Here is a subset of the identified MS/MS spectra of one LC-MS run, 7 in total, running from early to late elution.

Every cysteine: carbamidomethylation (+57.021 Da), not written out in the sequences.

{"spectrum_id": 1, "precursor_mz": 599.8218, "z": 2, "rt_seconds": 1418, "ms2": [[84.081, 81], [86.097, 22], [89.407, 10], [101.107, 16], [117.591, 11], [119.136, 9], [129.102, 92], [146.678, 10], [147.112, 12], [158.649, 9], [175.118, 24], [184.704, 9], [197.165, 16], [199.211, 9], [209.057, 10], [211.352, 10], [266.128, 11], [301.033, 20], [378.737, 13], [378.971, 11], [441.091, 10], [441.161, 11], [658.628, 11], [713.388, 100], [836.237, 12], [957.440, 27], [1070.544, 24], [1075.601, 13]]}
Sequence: KIEDPAQIER
Estimated confidence: highly likely
Elemental formula: C51H87N15O18
Mass error: -5.3 ppm
Protein's organism: Nitrospira moscoviensis
Fragment assignments:
84.081 → imm. K-NH3
86.097 → imm. L/I
101.107 → a1
175.118 → y1
713.388 → y6
1070.544 → y9

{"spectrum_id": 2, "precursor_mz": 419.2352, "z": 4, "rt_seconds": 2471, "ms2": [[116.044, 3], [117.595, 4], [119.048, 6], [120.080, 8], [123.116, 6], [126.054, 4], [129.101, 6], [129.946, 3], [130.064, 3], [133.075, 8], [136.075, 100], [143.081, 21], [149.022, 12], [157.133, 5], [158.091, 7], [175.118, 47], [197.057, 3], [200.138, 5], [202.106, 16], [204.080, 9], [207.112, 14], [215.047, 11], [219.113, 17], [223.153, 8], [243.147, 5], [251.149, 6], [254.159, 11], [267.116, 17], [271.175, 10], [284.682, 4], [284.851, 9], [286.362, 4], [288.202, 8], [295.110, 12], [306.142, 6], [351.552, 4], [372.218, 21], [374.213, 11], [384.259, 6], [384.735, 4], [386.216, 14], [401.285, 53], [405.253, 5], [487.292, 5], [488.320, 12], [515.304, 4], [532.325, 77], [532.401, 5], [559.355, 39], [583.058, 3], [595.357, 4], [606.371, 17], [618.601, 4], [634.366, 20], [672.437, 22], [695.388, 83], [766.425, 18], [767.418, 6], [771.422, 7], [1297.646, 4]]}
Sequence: ACPRPPSVHIATVLR
Estimated confidence: almost certain
Elemental formula: C73H124N24O19S
Mass error: -4.7 ppm
Protein's organism: Nitrospira moscoviensis
Fragment assignments:
158.091 → y1-NH3
175.118 → y1
204.080 → a2
271.175 → y2-NH3
288.202 → y2
405.253 → y7 2+
488.320 → y4
559.355 → y5
595.357 → y11 2+
672.437 → y6
Probably co-isolated: AAYMLIR (2+), giving b2 143.081, b3 306.142, y3 401.285, y4 532.325, y5 695.388, y6 766.425

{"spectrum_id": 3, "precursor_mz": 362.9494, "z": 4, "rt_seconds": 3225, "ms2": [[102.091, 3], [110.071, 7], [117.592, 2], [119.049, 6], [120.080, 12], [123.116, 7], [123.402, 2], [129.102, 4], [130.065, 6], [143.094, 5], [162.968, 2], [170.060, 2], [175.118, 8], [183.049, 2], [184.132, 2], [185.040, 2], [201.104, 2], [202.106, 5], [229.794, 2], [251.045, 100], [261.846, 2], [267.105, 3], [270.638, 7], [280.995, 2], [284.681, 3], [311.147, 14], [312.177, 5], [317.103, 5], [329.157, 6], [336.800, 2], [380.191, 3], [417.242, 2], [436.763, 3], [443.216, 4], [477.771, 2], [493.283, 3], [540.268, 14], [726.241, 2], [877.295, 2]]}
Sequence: LLHEIFGVPMHR
Estimated confidence: highly likely
Elemental formula: C67H105N19O15S
Mass error: -5.0 ppm
Protein's organism: Nitrospira moscoviensis
Fragment assignments:
110.071 → imm. H
120.080 → imm. F
175.118 → y1
270.638 → y4 2+
312.177 → y2
380.191 → internal-LHE
443.216 → y3
540.268 → y4

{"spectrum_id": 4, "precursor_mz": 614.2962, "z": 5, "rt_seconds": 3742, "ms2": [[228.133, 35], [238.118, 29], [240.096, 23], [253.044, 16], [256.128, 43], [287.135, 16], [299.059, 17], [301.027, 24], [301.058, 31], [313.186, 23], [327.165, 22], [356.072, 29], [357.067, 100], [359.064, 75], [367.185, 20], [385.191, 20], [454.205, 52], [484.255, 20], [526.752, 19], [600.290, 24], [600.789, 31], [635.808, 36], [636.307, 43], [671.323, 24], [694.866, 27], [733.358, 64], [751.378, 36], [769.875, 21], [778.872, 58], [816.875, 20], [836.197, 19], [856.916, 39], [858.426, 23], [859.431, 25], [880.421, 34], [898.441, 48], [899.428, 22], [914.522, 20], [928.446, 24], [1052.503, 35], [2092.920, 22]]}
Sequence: THTNPLSFMPSAAGVGSAAAFGHSAEHMKR
Estimated confidence: highly likely
Elemental formula: C132H203N41O40S2
Mass error: -3.5 ppm
Protein's organism: Nitrospira moscoviensis
Fragment assignments:
228.133 → internal-AGV
238.118 → internal-PSA-H2O
256.128 → internal-PSA
287.135 → internal-SAAG
327.165 → internal-PSAA
367.185 → b7-H2O 2+
454.205 → b4
526.752 → y9 2+
600.290 → y10 2+
600.789 → y10 2+ 13C
635.808 → y11 2+
636.307 → y11 2+ 13C
671.323 → y12 2+
733.358 → b7-H2O
751.378 → b7
769.875 → y15-H2O 2+
778.872 → y15 2+
856.916 → y17 2+
858.426 → y7
859.431 → y7 13C
880.421 → b8-H2O
898.441 → b8
899.428 → b19 2+
1052.503 → y9

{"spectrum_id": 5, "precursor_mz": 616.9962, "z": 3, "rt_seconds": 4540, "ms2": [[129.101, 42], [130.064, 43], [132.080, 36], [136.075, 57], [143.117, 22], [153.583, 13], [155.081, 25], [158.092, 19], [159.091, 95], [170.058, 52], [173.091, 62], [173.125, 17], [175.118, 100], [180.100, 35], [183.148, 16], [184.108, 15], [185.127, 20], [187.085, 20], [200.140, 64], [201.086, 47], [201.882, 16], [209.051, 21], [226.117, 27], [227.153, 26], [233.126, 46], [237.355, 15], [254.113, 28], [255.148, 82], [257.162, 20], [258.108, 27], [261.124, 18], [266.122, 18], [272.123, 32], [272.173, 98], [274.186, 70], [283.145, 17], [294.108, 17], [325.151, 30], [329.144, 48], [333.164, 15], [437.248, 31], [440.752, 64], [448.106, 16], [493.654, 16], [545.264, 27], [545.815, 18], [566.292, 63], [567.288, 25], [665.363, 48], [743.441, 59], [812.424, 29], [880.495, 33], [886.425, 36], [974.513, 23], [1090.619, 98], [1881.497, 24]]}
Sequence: WLAEQMPLHGLAVEVR
Estimated confidence: highly likely
Elemental formula: C84H133N23O22S
Mass error: -2.6 ppm
Protein's organism: Nitrospira moscoviensis
Fragment assignments:
158.092 → y1-NH3
159.091 → imm. W
175.118 → y1
257.162 → y2-NH3
272.173 → a2
274.186 → y2
329.144 → internal-AEQ
440.752 → y8 2+
545.264 → b9-NH3 2+
545.815 → y10 2+
743.441 → y7
880.495 → y8
1090.619 → y10

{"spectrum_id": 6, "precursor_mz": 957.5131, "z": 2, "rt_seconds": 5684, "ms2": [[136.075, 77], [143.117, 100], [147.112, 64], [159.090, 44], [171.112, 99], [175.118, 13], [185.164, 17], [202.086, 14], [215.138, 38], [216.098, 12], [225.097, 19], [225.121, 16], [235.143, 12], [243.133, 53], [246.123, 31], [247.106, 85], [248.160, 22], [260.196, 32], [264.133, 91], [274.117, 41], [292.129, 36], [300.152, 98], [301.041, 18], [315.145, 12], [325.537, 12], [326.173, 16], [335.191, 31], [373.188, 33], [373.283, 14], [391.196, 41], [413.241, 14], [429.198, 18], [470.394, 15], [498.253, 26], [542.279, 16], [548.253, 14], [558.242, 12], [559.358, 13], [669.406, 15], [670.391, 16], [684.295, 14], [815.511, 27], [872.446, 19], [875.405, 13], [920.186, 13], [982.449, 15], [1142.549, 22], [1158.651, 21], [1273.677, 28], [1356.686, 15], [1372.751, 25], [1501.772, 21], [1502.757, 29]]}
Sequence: GIEIEVDDEVKQWLIK
Estimated confidence: almost certain
Elemental formula: C87H140N20O28
Mass error: -1.5 ppm
Protein's organism: Nitrospira moscoviensis
Fragment assignments:
143.117 → a2
147.112 → y1
159.090 → imm. W
171.112 → b2
215.138 → internal-IE-CO
225.121 → internal-IE-H2O
243.133 → internal-IE
260.196 → y2
300.152 → b3
315.145 → internal-QW
373.283 → y3
413.241 → b4
542.279 → b5
559.358 → y4
670.391 → y5-NH3
815.511 → y6
872.446 → y14 2+
982.449 → b9-H2O
1158.651 → y9
1273.677 → y10
1372.751 → y11
1501.772 → y12

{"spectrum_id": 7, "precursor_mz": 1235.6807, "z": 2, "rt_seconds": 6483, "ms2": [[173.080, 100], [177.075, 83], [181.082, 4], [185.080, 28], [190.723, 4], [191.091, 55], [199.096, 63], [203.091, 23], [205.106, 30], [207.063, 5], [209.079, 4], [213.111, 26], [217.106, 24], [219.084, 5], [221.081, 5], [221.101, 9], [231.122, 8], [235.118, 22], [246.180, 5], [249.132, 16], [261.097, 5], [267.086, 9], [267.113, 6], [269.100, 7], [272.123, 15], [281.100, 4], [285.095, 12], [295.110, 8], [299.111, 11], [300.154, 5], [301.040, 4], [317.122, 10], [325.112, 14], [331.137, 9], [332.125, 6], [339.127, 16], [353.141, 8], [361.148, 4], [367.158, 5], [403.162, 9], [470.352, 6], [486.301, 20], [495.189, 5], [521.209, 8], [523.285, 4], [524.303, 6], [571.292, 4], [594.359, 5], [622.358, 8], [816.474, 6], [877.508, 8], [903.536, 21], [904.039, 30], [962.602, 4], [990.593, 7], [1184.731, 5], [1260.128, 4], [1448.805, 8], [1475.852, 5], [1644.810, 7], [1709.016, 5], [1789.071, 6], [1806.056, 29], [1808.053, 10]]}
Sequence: YMAEAVPPGTGLVAALLGLTADIVK
Estimated confidence: highly likely
Elemental formula: C113H188N26O33S
Mass error: -3.4 ppm
Protein's organism: Nitrospira moscoviensis
Fragment assignments:
246.180 → y2
267.113 → a2
295.110 → b2
495.189 → b4
816.474 → y8
903.536 → y19 2+
904.039 → y19 2+ 13C
1184.731 → y12
1709.016 → y18
1806.056 → y19

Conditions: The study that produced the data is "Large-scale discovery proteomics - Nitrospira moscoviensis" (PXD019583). Organism: Nitrospira moscoviensis. The protein sample was treated with trypsin for digestion. Run on Q Exactive.